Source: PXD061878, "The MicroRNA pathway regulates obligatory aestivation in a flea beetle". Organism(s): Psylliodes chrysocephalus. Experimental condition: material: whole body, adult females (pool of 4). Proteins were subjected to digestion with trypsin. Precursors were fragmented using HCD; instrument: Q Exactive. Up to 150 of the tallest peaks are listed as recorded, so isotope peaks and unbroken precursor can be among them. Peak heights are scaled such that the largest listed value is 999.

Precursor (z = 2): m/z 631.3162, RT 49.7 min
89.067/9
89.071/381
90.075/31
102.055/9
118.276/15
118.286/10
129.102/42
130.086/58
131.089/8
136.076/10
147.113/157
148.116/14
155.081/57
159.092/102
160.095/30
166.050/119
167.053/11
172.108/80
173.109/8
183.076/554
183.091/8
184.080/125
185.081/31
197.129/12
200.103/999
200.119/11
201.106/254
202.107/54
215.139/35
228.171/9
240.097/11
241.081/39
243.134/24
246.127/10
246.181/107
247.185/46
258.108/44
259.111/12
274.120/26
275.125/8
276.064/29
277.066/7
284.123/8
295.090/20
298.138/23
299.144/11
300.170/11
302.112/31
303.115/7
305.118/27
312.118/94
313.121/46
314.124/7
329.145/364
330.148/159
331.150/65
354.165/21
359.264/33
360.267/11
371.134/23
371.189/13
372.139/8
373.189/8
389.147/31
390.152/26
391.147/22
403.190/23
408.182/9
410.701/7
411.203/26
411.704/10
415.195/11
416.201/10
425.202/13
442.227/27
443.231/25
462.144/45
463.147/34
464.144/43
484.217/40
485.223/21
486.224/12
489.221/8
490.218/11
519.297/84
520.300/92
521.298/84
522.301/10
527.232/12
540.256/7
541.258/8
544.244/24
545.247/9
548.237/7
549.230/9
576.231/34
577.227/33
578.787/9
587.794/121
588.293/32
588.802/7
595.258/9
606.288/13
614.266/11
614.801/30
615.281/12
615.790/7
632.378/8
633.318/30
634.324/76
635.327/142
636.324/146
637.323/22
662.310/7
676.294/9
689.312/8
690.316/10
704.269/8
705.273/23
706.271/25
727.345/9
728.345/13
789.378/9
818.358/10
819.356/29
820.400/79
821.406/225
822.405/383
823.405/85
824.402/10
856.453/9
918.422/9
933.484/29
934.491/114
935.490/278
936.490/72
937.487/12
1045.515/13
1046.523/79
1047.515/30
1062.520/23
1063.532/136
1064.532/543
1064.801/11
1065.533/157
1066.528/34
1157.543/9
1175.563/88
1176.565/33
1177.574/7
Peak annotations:
147.113	y1 +K
246.181	y2 +V
359.264	y3 +I
519.297	y4 +C[Carbamidomethyl]
634.324	y5 +D
820.400	y6 +W
410.701	y6(2+)
933.484	y7 +L
1062.520	y8 +E
200.103	b2 +AQ
329.145	b3 +E
442.227	b4 +L
129.102	y1-18
130.086	y1-17
228.171	y2-18
183.076	b2-17
312.118	b3-17
425.202	b4-17
172.108	a2
215.139	int(EL-28)
240.097	int(QE-18)
243.134	int(EL)
246.127	int(C[Carbamidomethyl]I-28)
258.108	int(QE)
274.120	int(C[Carbamidomethyl]I)
276.064	int(DC[Carbamidomethyl])
300.170	int(LW)
302.112	int(WD)
371.189	int(QEL)
373.189	int(C[Carbamidomethyl]IV)
389.147	int(DC[Carbamidomethyl]I)
415.195	int(LWD)
462.144	int(WDC[Carbamidomethyl])
544.244	int(ELWD)
102.055	Imm-E
159.092	Imm-W
131.089	y1-17 M+1
148.116	y1 M+1
160.095	Imm-W M+1
173.109	a2 M+1
184.080	b2-17 M+1
185.081	b2-17 M+2
201.106	b2 M+1
202.107	b2 M+2
259.111	int(QE) M+1
275.125	int(C[Carbamidomethyl]I) M+1
277.066	int(DC[Carbamidomethyl]) M+1
303.115	int(WD) M+1
313.121	b3-17 M+1
314.124	b3-17 M+2
330.148	b3 M+1
331.150	b3 M+2
360.267	y3 M+1
545.247	int(ELWD) M+1
Sequence: AQELWDC[Carbamidomethyl]IVK
Reliability: confident, 99%
Mods: carbamidomethylation on C7; Error: +0.5 ppm; Bond coverage: 8 of 9; From protein: Troponin T (PSYICH_LOCUS3557, A0A9P0CMD6); Position in protein: 202-211; Stretches of unproven order: A1-Q2